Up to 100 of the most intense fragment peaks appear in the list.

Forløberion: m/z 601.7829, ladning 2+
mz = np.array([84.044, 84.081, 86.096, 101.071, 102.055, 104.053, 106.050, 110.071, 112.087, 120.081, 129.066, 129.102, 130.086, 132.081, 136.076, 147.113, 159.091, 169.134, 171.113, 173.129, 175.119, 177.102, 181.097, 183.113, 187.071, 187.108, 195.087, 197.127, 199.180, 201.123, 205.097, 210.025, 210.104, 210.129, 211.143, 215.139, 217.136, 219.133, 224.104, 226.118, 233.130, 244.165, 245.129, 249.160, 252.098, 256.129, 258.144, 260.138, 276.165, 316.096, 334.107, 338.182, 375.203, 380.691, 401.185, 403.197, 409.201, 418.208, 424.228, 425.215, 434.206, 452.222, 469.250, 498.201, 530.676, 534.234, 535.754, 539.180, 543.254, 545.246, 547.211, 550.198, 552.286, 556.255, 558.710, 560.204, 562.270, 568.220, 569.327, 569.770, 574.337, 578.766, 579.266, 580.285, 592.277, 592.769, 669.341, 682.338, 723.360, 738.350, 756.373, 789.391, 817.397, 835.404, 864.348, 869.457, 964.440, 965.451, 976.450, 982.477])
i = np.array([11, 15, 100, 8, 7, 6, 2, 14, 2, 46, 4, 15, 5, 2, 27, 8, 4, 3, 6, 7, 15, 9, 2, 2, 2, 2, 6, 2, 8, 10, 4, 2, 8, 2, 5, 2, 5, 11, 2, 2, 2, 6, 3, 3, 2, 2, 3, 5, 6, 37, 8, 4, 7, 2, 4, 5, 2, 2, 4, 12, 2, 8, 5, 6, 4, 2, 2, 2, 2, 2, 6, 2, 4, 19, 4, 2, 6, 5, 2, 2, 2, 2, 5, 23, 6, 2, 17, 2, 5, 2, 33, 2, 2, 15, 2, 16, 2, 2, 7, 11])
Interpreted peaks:
* 175.119 = y1
* 338.182 = y2
* 425.215 = y3
* 556.255 = y4
* 669.341 = y5
* 756.373 = y6
* 869.457 = y7
* 187.071 = b2
* 334.107 = b3
* 316.096 = b3-H2O
* 964.440 = b9-CH4SO
* 102.055 = a1
* 592.769 = precursor-H2O++
* 173.129 = internal LS-CO
* 183.113 = internal LS-H2O
* 201.123 = internal LS
* 84.044 = imm. E-H2O
* 86.096 = imm. L/I
* 104.053 = imm. M
* 112.087 = imm. R-NH3
* 136.076 = imm. Y
* 965.451 = b9-CH4SO 13C
Peptide call: EGM(ox)LSIMSYR (0.99)
Elemental formula: C50H83N13O17S2
Monoisotopic mass: 1201.5471 Da
Error: +3.4 ppm
Matched intensity: 45%
Source protein: Complement C5 (C5, P01031)
Residues: 1051-1060
Taxon: Homo sapiens
Measured neutral mass: 1201.551 Da
Order taken from the database: E1-G2

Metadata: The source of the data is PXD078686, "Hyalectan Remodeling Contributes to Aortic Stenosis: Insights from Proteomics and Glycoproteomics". Species: Homo sapiens. Sample conditions: material: aortic valve leaflet; extract: 4 M guanidine hydrochloride extract (core matrisome), deglycosylated. Proteolysis: trypsin. The mass spectrometer used was Q Exactive HF, with HCD as the fragmentation method.